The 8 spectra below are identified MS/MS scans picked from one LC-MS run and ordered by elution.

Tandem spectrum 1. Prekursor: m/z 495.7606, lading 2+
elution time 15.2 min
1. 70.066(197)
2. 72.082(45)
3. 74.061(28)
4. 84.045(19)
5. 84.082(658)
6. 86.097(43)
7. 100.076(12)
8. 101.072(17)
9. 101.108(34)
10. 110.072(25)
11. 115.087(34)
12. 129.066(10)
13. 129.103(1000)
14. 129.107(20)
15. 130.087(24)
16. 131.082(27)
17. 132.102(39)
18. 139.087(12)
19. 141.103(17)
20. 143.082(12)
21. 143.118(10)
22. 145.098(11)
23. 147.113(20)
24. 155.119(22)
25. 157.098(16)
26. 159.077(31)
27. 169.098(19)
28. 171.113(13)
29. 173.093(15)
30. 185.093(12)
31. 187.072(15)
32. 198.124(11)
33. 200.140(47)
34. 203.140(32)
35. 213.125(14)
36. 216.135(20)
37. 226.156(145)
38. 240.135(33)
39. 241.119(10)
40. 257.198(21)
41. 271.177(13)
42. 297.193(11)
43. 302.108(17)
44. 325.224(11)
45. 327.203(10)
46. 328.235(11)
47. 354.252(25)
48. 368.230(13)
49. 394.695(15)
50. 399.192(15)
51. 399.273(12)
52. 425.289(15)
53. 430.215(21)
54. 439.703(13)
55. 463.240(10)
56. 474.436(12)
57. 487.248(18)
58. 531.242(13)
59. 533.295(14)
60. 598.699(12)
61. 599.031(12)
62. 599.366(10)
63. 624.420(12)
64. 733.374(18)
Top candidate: KEAESKDAL [90%]
Peak identities:
132.102,y1
203.140,y2
533.295,y5
733.374,y7
394.695,b7(2+)
430.215,b8(2+)
240.135,b2-18
241.119,b2-17
101.108,a1
487.248,precursor-17(2+)
84.045,immonium E-18
84.082,immonium K-17
86.097,immonium L/I

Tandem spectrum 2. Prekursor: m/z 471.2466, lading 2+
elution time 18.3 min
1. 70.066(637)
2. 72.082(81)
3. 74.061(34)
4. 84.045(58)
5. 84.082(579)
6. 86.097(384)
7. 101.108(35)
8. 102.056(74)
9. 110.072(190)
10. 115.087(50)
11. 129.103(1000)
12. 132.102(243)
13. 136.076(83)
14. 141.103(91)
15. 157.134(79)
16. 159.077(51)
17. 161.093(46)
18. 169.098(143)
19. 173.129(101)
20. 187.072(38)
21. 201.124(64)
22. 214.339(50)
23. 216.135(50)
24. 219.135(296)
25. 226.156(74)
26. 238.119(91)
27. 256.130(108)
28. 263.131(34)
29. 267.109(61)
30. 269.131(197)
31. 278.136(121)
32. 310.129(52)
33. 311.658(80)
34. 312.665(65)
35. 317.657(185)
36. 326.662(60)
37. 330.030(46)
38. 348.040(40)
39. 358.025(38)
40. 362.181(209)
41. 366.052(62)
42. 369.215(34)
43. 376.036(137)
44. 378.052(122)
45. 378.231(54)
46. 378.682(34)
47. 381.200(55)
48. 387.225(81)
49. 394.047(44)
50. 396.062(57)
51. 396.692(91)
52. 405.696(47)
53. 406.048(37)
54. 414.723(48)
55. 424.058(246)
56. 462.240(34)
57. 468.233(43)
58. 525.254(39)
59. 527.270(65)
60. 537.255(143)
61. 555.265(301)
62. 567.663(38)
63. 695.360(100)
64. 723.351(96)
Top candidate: RSHSSPASL [99%]
Peak identities:
132.102,y1
219.135,y2
387.225,y4
381.200,b3
468.233,b4
555.265,b5
278.136,b5(2+)
326.662,b6(2+)
723.351,b7
362.181,b7(2+)
405.696,b8(2+)
201.124,y2-18
369.215,y4-18
537.255,b5-18
269.131,b5-18(2+)
317.657,b6-18(2+)
396.692,b8-18(2+)
527.270,a5
695.360,a7
462.240,precursor-18(2+)
141.103,int PA-28
159.077,int AS
169.098,int PA
238.119,int SPA-18
256.130,int SPA
70.066,immonium P
86.097,immonium L/I
110.072,immonium H

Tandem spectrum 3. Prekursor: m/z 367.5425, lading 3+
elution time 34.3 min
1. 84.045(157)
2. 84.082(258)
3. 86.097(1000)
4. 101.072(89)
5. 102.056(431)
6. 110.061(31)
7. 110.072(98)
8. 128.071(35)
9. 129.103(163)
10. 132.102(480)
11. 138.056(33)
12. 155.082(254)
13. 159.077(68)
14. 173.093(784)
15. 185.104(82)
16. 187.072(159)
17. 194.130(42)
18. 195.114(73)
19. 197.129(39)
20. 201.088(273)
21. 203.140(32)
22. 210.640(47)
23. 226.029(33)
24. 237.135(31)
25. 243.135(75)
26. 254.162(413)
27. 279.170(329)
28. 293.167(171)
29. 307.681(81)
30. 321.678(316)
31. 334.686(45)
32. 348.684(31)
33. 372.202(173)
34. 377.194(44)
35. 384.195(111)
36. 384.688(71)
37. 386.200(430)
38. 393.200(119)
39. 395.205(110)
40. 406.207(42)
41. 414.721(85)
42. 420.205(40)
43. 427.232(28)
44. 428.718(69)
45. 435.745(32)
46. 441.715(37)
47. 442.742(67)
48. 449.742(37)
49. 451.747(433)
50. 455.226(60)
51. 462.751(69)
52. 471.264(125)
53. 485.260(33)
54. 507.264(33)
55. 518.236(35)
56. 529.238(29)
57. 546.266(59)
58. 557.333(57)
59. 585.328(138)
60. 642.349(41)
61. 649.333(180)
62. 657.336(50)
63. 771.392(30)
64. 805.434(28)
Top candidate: REENKQIAL [99%]
Peak identities:
132.102,y1
203.140,y2
529.238,b4
657.336,b5
393.200,b6(2+)
449.742,b7(2+)
485.260,b8(2+)
384.195,b6-18(2+)
384.688,b6-17(2+)
84.045,immonium E-18
84.082,immonium K-17
86.097,immonium L/I
101.072,immonium Q
102.056,immonium E

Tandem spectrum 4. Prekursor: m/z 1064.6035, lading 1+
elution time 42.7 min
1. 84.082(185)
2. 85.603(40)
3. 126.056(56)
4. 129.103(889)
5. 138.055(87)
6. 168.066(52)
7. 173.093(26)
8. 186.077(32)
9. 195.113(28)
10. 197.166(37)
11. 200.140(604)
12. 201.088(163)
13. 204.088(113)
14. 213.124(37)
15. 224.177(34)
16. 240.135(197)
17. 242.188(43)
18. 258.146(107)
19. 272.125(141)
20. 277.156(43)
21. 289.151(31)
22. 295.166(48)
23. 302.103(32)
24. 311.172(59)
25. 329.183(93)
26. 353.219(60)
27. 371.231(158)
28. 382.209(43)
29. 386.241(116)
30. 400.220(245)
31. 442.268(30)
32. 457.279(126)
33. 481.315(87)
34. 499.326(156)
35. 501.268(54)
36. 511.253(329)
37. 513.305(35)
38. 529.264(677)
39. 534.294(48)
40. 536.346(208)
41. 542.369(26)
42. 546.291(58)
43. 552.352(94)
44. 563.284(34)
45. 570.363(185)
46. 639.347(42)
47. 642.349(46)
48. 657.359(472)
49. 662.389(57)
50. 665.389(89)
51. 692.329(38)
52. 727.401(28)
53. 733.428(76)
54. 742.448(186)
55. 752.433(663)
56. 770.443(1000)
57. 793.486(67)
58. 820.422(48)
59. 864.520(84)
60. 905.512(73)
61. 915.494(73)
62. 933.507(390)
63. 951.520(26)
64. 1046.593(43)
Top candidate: AEAKEKIYL [99%]
Peak identities:
295.166,y2
536.346,y4
665.389,y5
793.486,y6
864.520,y7
201.088,b2
272.125,b3
400.220,b4
529.264,b5
657.359,b6
770.443,b7
933.507,b8
277.156,y2-18
382.209,b4-18
511.253,b5-18
639.347,b6-18
752.433,b7-18
915.494,b8-18
173.093,a2
501.268,a5
742.448,a7
905.512,a8
1046.593,precursor-18
200.140,int AK
240.135,int KE-18
242.188,int KI
258.146,int KE
311.172,int EAK-18
329.183,int EAK
353.219,int EKI-18
371.231,int EKI
386.241,int KEK
457.279,int AKEK
499.326,int KEKI
534.294,int EKIY
84.082,immonium K-17

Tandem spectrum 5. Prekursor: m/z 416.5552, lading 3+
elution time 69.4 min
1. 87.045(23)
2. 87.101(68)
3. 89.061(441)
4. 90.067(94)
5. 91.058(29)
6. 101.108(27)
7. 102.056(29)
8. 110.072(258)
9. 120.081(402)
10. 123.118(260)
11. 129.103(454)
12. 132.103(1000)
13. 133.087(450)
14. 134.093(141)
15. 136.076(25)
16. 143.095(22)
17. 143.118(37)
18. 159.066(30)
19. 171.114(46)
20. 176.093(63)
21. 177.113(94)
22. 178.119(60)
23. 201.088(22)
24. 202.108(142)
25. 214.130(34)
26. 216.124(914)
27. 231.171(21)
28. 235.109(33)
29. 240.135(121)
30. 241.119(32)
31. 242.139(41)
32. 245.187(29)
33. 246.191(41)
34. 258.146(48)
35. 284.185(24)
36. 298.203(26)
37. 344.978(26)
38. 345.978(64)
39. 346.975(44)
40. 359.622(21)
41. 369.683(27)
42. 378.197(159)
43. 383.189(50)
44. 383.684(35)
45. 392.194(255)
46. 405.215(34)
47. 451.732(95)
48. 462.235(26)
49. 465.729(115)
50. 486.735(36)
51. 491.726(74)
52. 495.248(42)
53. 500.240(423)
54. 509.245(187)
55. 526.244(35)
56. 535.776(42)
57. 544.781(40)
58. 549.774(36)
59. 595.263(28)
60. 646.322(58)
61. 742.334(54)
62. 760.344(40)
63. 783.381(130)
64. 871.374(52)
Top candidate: KEFGPSHFSVL [99%]
Peak identities:
132.103,y1
231.171,y2
258.146,b2
405.215,b3
462.235,b4
646.322,b6
783.381,b7
392.194,b7(2+)
465.729,b8(2+)
509.245,b9(2+)
240.135,b2-18
241.119,b2-17
383.189,b7-18(2+)
383.684,b7-17(2+)
500.240,b9-18(2+)
549.774,b10-18(2+)
101.108,a1
235.109,int FS
102.056,immonium E
110.072,immonium H
120.081,immonium F

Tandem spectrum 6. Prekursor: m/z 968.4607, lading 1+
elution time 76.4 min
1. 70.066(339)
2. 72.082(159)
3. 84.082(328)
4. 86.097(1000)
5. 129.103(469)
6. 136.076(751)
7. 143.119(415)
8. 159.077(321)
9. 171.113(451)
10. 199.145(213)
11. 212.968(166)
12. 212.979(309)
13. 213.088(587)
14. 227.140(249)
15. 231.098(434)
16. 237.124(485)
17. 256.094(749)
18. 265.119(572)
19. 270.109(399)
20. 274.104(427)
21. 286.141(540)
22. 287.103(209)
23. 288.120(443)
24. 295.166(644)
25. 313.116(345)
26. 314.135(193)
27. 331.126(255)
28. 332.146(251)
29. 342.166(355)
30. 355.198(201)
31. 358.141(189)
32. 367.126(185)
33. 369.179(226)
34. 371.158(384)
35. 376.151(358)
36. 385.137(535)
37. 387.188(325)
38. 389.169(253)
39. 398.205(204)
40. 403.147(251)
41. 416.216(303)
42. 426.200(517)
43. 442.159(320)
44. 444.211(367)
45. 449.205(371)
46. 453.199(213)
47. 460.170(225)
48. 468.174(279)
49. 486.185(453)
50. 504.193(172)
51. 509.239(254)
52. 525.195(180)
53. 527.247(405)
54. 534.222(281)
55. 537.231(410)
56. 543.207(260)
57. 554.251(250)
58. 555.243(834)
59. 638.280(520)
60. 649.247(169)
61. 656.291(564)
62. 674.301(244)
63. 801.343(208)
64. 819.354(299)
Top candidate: GLDGTETYL [95%]
Peak identities:
295.166,y2
171.113,b2
286.141,b3
444.211,b5
674.301,b7
426.200,b5-18
555.243,b6-18
656.291,b7-18
819.354,b8-18
143.119,a2
416.216,a5
256.094,int DGT-18
270.109,int GTE-18
274.104,int DGT
288.120,int GTE
314.135,int TET-18
332.146,int TET
387.188,int LDGT
389.169,int GTET
403.147,int DGTE
86.097,immonium L/I
136.076,immonium Y

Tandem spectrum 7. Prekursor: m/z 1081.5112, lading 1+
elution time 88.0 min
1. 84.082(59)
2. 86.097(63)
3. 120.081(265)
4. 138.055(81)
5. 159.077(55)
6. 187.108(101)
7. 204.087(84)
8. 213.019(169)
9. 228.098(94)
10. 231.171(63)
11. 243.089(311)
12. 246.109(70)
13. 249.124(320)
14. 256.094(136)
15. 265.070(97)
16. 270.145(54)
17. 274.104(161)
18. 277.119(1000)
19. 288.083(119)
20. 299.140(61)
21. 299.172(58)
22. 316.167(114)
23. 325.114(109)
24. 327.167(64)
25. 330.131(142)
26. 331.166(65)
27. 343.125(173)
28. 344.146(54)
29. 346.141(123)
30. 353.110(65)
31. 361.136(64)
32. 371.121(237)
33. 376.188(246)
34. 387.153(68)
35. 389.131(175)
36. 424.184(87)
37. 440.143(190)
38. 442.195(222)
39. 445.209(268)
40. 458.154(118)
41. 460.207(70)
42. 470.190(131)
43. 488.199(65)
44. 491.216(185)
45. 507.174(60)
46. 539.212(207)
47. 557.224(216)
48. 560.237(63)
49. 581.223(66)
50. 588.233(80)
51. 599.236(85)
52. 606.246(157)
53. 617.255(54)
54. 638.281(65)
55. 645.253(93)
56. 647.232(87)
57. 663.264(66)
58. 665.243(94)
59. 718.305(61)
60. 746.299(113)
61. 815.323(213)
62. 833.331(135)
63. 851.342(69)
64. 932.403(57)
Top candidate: FEVDDGTSVL [99%]
Peak identities:
231.171,y2
277.119,b2
376.188,b3
491.216,b4
606.246,b5
663.264,b6
851.342,b8
588.233,b5-18
645.253,b6-18
746.299,b7-18
833.331,b8-18
932.403,b9-18
249.124,a2
228.098,int GTS-18
246.109,int GTS
256.094,int DGT-18
274.104,int DGT
288.083,int DDG
330.131,int VDD
344.146,int EVD
361.136,int DGTS
387.153,int VDDG
389.131,int DDGT
86.097,immonium L/I
120.081,immonium F

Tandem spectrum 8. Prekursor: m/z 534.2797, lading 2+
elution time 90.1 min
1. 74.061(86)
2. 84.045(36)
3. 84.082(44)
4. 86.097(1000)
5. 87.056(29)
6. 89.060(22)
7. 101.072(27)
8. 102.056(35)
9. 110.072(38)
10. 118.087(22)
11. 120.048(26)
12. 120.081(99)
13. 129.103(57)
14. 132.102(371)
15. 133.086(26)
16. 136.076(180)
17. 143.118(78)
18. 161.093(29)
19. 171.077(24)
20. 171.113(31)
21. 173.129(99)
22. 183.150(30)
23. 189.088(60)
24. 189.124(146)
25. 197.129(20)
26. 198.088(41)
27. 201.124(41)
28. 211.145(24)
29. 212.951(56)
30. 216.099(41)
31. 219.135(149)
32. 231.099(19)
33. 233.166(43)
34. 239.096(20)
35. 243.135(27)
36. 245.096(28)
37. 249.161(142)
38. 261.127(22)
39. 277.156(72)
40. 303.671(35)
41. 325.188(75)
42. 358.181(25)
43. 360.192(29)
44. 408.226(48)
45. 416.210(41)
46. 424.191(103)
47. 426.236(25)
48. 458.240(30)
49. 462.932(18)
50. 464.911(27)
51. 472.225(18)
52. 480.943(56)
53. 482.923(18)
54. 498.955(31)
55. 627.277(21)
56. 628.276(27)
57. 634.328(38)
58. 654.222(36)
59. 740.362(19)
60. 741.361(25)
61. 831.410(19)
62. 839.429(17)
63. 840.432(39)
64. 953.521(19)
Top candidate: YLM[Oxidation]PLNTSI [99%]
Peak identities:
132.102,y1
219.135,y2
277.156,b2
424.191,b3
634.328,b5
201.124,y2-18
360.192,b3-64
831.410,b7-18
249.161,a2
161.093,int TS-28
171.077,int TS-18
183.150,int PL-28
189.088,int TS
198.088,int NT-18
211.145,int PL
216.099,int NT
245.096,int M[Oxidation]P
261.127,int LM[Oxidation]
325.188,int PLN
358.181,int LM[Oxidation]P
426.236,int PLNT
472.225,int M[Oxidation]PLN
74.061,immonium T
86.097,immonium L/I
87.056,immonium N
136.076,immonium Y

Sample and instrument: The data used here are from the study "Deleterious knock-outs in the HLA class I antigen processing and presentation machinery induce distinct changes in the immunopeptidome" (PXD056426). Taxon: Homo sapiens. Experimental condition: strain: HAP1; material: cultured cells; extract: HLA class I immunopeptides (W6/32 immunoprecipitation). Protease digestion: not performed. Setup: Q Exactive HF, HCD.